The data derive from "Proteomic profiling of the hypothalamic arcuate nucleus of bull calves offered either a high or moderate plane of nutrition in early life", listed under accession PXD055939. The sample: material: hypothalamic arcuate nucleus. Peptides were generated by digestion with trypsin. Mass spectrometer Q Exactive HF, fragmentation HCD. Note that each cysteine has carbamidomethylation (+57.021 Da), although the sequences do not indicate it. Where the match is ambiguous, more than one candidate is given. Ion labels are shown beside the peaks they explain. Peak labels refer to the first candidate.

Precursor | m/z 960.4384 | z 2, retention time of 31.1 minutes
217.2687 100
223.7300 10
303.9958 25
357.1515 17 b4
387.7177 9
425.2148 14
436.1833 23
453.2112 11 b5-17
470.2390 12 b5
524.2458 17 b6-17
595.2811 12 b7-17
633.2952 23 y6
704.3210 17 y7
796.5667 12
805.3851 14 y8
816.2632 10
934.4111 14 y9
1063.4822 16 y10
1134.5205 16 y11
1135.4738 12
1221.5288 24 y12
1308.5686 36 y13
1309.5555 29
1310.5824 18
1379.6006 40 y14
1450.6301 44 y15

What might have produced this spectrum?
1. AGNNLAASSAEETAGSAQDR (0.99)

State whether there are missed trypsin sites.
No.

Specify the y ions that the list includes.
y6, y7, y8, y9, y10, y11, y12, y13, y14 and y15.

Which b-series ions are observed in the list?
b4 and b5.